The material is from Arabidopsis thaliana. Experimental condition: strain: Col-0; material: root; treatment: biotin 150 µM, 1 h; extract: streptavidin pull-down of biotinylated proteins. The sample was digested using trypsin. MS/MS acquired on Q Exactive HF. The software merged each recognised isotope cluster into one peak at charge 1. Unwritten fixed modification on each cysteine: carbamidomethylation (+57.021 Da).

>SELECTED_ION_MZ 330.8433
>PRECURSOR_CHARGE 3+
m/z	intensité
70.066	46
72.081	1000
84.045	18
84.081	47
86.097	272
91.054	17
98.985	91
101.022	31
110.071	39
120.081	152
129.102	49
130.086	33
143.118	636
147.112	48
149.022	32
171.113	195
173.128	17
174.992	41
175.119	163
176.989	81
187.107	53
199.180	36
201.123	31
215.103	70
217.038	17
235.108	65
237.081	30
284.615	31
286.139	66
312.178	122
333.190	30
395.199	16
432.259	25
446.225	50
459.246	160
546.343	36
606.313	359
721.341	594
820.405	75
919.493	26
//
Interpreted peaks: y1 (175.119), y2 (312.178), y3 (459.246), y4 (606.313), y5 (721.341), y6 (820.405), y7^2 (446.225), b2 (171.113), a2 (143.118), int. VD-28 (187.107), int. VD (215.103), int. AVD (286.139), imm V (72.081), imm H (110.071), imm F (120.081)
Rank 1: VAVDFFHR
Confidence in the match: 99%
Elemental formula: C47H67N13O11; Precursor error: -0.2 ppm; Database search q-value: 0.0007; Precursor neutral mass: 989.508 Da; Specificity: one end was not made by the enzyme; Order not shown by the fragments: none